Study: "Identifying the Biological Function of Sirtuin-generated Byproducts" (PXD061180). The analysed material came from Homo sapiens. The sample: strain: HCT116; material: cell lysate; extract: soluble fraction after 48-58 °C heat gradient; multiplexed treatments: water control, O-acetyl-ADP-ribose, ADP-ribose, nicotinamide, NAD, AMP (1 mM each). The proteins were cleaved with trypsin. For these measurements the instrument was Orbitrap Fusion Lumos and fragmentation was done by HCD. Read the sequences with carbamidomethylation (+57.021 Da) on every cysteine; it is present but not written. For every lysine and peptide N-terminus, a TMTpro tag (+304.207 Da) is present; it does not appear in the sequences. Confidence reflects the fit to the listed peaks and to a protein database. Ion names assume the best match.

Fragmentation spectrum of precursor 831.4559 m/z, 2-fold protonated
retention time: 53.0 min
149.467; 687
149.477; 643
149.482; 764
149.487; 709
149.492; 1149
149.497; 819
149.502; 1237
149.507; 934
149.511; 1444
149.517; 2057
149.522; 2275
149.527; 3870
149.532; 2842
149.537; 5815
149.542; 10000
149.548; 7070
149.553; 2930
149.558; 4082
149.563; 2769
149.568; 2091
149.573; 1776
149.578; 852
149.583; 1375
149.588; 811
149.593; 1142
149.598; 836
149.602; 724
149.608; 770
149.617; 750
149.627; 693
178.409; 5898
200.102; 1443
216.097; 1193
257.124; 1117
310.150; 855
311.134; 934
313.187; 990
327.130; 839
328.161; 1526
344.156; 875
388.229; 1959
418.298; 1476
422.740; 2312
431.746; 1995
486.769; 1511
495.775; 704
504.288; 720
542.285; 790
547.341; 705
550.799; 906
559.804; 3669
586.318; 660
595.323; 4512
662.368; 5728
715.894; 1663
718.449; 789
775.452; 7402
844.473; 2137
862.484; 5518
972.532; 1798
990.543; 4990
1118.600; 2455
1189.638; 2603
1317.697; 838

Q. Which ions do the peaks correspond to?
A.
m/z 418.30: b1
m/z 547.34: b2
m/z 662.37: b3
m/z 775.45: b4
m/z 862.48: b5
m/z 990.54: b6
m/z 1118.60: b7
m/z 1189.64: b8
m/z 1317.70: b9
m/z 844.47: b5-H2O
m/z 972.53: b6-H2O
m/z 313.19: internal AQL
m/z 328.16: internal QQA
m/z 344.16: internal SQQ

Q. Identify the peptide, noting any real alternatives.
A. IEDLSQQAQLAAA
Reliability: high, 99%
Other contenders: none found

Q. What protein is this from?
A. Nascent polypeptide-associated complex subunit alpha (NACA, Q13765), residues 128 to 140.

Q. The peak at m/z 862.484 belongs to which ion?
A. Peak at m/z 862.484, assigned b5: the first 5 residues (IEDLS), charge 1+.

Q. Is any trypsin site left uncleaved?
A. None.

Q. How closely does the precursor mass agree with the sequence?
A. Calculation gives m/z 831.4551, hence an error of +1.0 ppm.